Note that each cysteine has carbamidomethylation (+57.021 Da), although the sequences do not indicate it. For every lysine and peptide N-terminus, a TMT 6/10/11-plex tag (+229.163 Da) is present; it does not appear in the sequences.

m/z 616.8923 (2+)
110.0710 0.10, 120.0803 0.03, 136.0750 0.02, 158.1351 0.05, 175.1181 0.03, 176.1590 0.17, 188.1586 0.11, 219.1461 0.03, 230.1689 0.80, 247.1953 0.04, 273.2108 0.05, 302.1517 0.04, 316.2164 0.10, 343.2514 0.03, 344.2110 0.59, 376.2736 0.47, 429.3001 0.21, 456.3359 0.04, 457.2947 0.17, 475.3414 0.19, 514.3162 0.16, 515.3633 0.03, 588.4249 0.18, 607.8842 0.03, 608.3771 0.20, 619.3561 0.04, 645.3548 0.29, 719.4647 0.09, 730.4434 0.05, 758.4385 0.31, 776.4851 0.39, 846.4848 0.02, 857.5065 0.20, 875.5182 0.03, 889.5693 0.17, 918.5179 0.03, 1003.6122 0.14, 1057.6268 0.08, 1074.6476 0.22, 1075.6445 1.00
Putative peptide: NIGMLVK
Confidence: 0.99
Other candidates: -
Modified residues: only the fixed ones; Calculated monoisotopic mass: 1231.7728 Da; Bonds covered: 6 of 6; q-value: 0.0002; Taxon: Nematostella vectensis; Order taken from the database: none
Matched peaks:
ion	m/z
tag ion	230.1689
b(1)	344.2110
y(1)	376.2736
y(5)	776.4851
b(5)	758.4385
b(4)	645.3548
a(2)	429.3001
b(6)	857.5065
p-NH3++	608.3771
y(2)	475.3414
y(3)	588.4249
b(2)	457.2947
y(6)	889.5693
b(3)	514.3162
a(1)	316.2164
y(4)	719.4647
a(5)	730.4434
IGM internal	302.1517
p-H2O++	607.8842

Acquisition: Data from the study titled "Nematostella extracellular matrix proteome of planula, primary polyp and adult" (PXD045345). The origin of the sample is Nematostella vectensis. Conditions of this sample: material: decellularized mesoglea (extracellular matrix). Cleavage enzyme: trypsin. Spectra were acquired on Q Exactive.